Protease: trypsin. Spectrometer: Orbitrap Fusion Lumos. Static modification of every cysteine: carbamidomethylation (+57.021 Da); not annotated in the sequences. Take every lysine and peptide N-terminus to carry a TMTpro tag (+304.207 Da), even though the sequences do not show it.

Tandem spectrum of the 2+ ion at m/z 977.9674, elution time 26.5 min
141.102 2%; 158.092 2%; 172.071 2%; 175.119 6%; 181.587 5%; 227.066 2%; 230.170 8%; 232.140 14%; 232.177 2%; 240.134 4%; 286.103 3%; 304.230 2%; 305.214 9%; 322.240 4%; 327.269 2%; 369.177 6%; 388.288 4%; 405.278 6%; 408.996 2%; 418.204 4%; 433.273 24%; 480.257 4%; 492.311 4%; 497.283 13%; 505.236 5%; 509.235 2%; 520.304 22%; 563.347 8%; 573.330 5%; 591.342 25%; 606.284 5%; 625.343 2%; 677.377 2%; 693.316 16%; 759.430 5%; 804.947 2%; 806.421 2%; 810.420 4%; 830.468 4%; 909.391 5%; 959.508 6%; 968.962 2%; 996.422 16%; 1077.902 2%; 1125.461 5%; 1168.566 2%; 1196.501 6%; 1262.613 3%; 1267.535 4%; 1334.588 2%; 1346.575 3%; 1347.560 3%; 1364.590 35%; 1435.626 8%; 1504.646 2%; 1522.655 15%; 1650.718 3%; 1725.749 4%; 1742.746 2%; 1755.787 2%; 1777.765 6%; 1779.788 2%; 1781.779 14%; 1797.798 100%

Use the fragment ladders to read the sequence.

The precursor sits at m/z 977.9674 with charge 2+, so the neutral mass is 1953.920 Da.

Stepping through the y ions from the C-terminus, beginning from water plus a proton (19.018):
y1 175.119: +156.101 = R
y2 232.140: +57.021 = G
y 418.204: +186.064 = a gap, perhaps W, or A + D, or E + G
y 505.236: +87.032 = S
y 606.284: +101.048 = T
y 693.316: +87.032 = S
y 909.391: +216.075 = a gap, perhaps D + T, or E + S
y 996.422: +87.031 = S
y 1125.461: +129.039 = E
y 1196.501: +71.040 = A
y 1267.535: +71.034 = A
y 1364.590: +97.055 = P
y 1435.626: +71.036 = A
y 1522.655: +87.029 = S
MH+ minus the last y ion: 432.27 = Q with the terminal +304.21

The b ladder begins at 1.007 (a proton) and is read from the N-terminus:
b1 433.273: +432.266 = Q with the terminal +304.21
b2 520.304: +87.031 = S
b3 591.342: +71.038 = A
b5 759.430: +168.088 = a gap, perhaps A + P
b6 830.468: +71.038 = A
b7 959.508: +129.040 = E
b 1262.613: +303.105 = an unresolved gap

These singly charged ions give only part of the sequence: QSAPAAES[216.075]STS[186.064]GR.

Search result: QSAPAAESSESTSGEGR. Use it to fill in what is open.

SE accounts for the 216.075 gap (calc. 216.075).
GE accounts for the 186.064 gap (calc. 186.064).
Total: 1953.920 Da calculated, 1953.920 Da from the precursor.

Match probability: 99%
Fragment matches:
mz,ion
158.092,y1-NH3
175.119,y1
232.140,y2
240.134,internal APA
305.214,whole tag
369.177,internal PAAE
405.278,a1
418.204,y4
433.273,b1
492.311,a2
505.236,y5
520.304,b2
563.347,a3
573.330,b3-H2O
591.342,b3
606.284,y6
693.316,y7
759.430,b5
830.468,b6
909.391,y9
959.508,b7
968.962,prec-H2O^2+
996.422,y10
1125.461,y11
1196.501,y12
1262.613,b10
1267.535,y13
1346.575,y14-H2O
1347.560,y14-NH3
1364.590,y14
1435.626,y15
1504.646,y16-H2O
1522.655,y16